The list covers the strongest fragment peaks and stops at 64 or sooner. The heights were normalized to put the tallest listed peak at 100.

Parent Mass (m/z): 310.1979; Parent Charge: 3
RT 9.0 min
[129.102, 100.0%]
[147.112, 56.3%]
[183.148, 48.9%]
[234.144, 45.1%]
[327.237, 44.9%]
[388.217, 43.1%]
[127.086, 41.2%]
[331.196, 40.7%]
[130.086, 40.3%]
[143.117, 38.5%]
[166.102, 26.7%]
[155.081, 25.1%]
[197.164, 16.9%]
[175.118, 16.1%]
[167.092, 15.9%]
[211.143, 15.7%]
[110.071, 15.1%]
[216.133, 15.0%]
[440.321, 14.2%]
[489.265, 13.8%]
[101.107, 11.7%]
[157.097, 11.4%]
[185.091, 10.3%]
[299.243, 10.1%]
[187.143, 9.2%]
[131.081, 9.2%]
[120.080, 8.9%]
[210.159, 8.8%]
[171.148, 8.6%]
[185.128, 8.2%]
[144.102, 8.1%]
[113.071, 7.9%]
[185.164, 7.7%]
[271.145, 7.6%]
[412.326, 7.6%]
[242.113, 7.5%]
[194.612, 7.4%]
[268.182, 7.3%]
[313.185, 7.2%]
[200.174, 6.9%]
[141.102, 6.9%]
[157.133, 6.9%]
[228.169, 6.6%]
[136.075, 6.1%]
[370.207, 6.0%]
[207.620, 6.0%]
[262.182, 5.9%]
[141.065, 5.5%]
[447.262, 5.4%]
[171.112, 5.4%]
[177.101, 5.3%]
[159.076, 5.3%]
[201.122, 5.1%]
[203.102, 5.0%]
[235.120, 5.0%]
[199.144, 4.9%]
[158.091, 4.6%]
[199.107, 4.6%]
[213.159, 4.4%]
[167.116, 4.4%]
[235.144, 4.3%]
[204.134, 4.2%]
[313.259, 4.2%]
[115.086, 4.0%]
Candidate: KVVLTGPSK
Chance of being right: 0.99
Formula: C42H77N11O12
Monoisotopic mass: 927.5753 Da
Precursor mass error: -3.7 ppm
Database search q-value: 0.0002
Order not fixed by the main ion series: K1-V2
Fragment annotation:
y1-H2O: 129.10
y1: 147.11
y2: 234.14
b3: 327.24
y4: 388.22
int(GP-CO): 127.09
y3: 331.20
y1-NH3: 130.09
y3++: 166.10
int(GP): 155.08
b2-NH3: 211.14
y2-H2O: 216.13
b4: 440.32
y5: 489.27
a1: 101.11
y3-H2O++: 157.10
int(PS): 185.09
a3: 299.24
int(TG-CO): 131.08
b2-H2O: 210.16
int(VV-CO): 171.15
int(VL-CO): 185.16
a4: 412.33
int(GPS): 242.11
y4++: 194.61
y3-H2O: 313.19
a2: 200.17
b2: 228.17
y4-H2O: 370.21
b5-H2O++: 262.18
int(TG-H2O): 141.07
int(TG): 159.08
int(VV): 199.14
int(VL): 213.16

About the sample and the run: Proteins were proteolysed with trypsin. MS2 spectra: HCD, acquired on Q Exactive HF.